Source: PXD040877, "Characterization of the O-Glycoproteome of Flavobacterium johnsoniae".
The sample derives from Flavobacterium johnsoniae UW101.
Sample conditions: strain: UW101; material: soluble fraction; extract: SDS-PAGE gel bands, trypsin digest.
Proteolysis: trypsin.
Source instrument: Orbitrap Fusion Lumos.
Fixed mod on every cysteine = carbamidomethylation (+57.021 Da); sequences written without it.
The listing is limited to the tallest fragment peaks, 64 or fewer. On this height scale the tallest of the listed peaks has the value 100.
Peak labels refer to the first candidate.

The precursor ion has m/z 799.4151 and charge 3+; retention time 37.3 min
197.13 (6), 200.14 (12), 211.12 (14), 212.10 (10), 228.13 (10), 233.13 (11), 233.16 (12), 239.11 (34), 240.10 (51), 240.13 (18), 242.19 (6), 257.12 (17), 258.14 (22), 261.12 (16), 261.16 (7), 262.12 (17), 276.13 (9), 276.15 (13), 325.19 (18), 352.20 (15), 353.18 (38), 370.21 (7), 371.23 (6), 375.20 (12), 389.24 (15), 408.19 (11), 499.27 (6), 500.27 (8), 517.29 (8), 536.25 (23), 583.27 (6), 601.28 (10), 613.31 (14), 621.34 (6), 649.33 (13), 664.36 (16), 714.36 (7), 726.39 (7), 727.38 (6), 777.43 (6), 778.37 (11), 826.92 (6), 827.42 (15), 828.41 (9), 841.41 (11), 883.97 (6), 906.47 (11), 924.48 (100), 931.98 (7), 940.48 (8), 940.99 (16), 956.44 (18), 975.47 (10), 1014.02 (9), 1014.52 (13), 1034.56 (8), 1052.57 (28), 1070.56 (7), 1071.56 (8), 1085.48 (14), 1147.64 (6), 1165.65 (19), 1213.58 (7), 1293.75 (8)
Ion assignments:
- 200.14: internal NL-CO
- 228.13: internal NL
- 233.13: internal PY-CO
- 233.16: internal LF-CO
- 239.11: b2-H2O
- 240.10: b2-NH3
- 242.19: internal KL
- 257.12: b2
- 258.14: y2-H2O
- 261.12: internal PY
- 261.16: internal LF
- 262.12: internal FN
- 276.13: internal FQ
- 276.15: y2
- 352.20: b3-H2O
- 353.18: b3-NH3
- 370.21: b3
- 371.23: y3-H2O
- 375.20: internal LFN
- 389.24: y3
- 408.19: internal PYF
- 499.27: b4-H2O
- 500.27: y4-NH3
- 517.29: y4
- 536.25: internal PYFQ
- 613.31: b5-H2O
- 649.33: internal PYFQL
- 664.36: y5
- 726.39: b6-H2O
- 778.37: internal PYFQLE
- 826.92: y13 2+
- 827.42: y6
- 841.41: b7-H2O
- 906.47: y7-H2O
- 924.48: y7
- 940.48: b15 2+
- 940.99: b15 2+ M+1
- 956.44: b8-H2O
- 1014.02: y16 2+
- 1014.52: y16 2+ M+1
- 1034.56: y8-H2O
- 1052.57: y8
- 1070.56: y17 2+
- 1085.48: b9-H2O
- 1147.64: y9-H2O
- 1165.65: y9
- 1213.58: b10-H2O
- 1293.75: y10
Proposed peptide: QQLFNLDDEKLKPYFQLEK, probability 0.99
Mods: none
Chemical formula: C111H170N26O33
Matched intensity: 84%
Cleavages seen: 12 of 18
Source protein: Peptidase family M3 Oligopeptidase A (Fjoh_0429, A5FMU9)
Residues: 342-360